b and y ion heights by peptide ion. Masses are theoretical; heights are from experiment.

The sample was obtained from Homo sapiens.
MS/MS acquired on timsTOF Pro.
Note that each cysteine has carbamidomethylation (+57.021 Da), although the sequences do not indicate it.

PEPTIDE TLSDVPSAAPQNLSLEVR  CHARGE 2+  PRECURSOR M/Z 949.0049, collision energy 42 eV
516.266, 1.000 <b5>
1381.743, 0.696 <y13>
417.198, 0.656 <b4>
716.430, 0.648 <y6>
958.532, 0.552 <y8>
1284.691, 0.544 <y12>
1126.621, 0.488 <y10>
700.351, 0.472 <b7>
939.478, 0.304 <b10>
1055.584, 0.072 <y9>

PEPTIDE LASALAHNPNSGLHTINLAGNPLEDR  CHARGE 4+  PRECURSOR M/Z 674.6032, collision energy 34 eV
629.325, 1.000 <y5>
419.188, 0.871 <y3>
532.273, 0.608 <y4>
871.427, 0.596 <y8>
315.166, 0.573 <y5²⁺>
984.511, 0.494 <y9>
692.360, 0.490 <b14²⁺>
742.884, 0.455 <b15²⁺>
800.390, 0.451 <y7>
495.262, 0.439 <b10²⁺>
664.378, 0.435 <b7>
856.447, 0.424 <b17²⁺>
1098.554, 0.404 <y10>
948.508, 0.388 <b19²⁺>
725.376, 0.369 <y13²⁺>
912.989, 0.345 <b18²⁺>
778.421, 0.341 <b8>
781.918, 0.306 <y14²⁺>
527.319, 0.290 <b6>
977.019, 0.278 <b20²⁺>
1212.623, 0.267 <y23²⁺>
1291.657, 0.267 <y25²⁺>
1312.686, 0.227 <y12>
743.368, 0.204 <y6>
1211.638, 0.082 <y11>

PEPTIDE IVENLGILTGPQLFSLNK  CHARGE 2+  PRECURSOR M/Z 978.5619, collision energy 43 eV
1104.605, 1.000 <y10>
739.435, 0.785 <b7>
1003.557, 0.681 <y9>
608.340, 0.604 <y5>
569.329, 0.569 <b5>
721.424, 0.543 <y6>
626.351, 0.526 <b6>
456.245, 0.491 <b4>
1010.588, 0.379 <b10>
852.519, 0.310 <b8>
1217.689, 0.259 <y11>
946.536, 0.241 <y8>
1500.878, 0.086 <y14>

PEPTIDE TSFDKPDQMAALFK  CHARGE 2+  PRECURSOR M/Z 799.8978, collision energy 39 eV
1020.518, 1.000 <y9>
549.340, 0.619 <y5>
407.265, 0.549 <y3>
1192.530, 0.540 <b11>
336.155, 0.479 <b3>
923.466, 0.470 <y8>
1050.456, 0.433 <b9>
451.182, 0.423 <b4>
579.277, 0.423 <b5>
478.302, 0.419 <y4>
680.380, 0.358 <y6>
808.439, 0.307 <y7>
294.181, 0.260 <y2>
1148.613, 0.223 <y10>
1263.640, 0.214 <y11>
791.357, 0.209 <b7>
919.416, 0.116 <b8>
1305.614, 0.051 <b12>

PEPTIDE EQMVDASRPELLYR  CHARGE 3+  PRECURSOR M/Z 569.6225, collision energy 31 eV
725.380, 1.000 <y12²⁺>
659.859, 0.740 <y11²⁺>
517.293, 0.662 <y8²⁺>
552.812, 0.589 <y9²⁺>
258.108, 0.493 <b2>
610.325, 0.446 <y10²⁺>
685.343, 0.377 <b12²⁺>
790.446, 0.346 <y6>
451.266, 0.333 <y3>
693.393, 0.281 <y5>
564.350, 0.216 <y4>

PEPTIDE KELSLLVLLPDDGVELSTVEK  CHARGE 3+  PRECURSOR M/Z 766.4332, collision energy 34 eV
448.794, 1.000 <b8²⁺>
896.582, 0.902 <b8>
1009.666, 0.895 <b9>
505.336, 0.839 <b9²⁺>
757.901, 0.839 <y14²⁺>
701.359, 0.734 <y13²⁺>
863.977, 0.734 <y16²⁺>
684.429, 0.644 <b6>
961.520, 0.615 <y9>
644.817, 0.602 <y12²⁺>
805.430, 0.587 <y7>
1191.574, 0.581 <y11>
1288.627, 0.441 <y12>
783.497, 0.350 <b7>
1221.745, 0.294 <b11>
563.304, 0.238 <y5>
571.345, 0.231 <b5>
1076.547, 0.196 <y10>
458.261, 0.154 <b4>
476.271, 0.147 <y4>